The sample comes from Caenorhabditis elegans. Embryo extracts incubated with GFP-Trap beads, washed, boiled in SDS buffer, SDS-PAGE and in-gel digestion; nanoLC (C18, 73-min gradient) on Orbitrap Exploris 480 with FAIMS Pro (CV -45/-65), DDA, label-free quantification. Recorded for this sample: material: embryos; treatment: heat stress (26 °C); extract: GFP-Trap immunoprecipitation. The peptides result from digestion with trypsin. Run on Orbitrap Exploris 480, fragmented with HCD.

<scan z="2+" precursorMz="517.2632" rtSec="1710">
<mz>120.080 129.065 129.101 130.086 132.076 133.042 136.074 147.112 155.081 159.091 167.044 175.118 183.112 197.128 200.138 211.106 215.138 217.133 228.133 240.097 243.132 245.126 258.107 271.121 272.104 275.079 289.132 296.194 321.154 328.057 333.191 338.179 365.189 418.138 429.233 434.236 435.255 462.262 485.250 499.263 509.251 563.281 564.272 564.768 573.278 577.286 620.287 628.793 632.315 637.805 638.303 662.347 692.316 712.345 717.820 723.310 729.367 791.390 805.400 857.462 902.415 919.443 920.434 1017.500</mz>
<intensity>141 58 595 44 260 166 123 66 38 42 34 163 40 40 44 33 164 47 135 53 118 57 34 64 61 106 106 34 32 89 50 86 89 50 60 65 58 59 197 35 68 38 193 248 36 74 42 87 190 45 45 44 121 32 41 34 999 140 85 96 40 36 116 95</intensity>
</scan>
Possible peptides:
#1 LEEVETWK 90%
Calculated monoisotopic mass: 1032.5128 Da
Intensity explained: 23%
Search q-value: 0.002
From protein: RING-type domain-containing protein (C09E7.7, Q9N5Y7)
Stretches of unproven order: none
Fragment annotation:
129.101	y1-H2O
130.086	y1-NH3
147.112	y1
159.091	immonium W
215.138	a2
243.132	b2
333.191	y2
434.236	y3
563.281	y4
662.347	y5
791.390	y6
902.415	y7-H2O
920.434	y7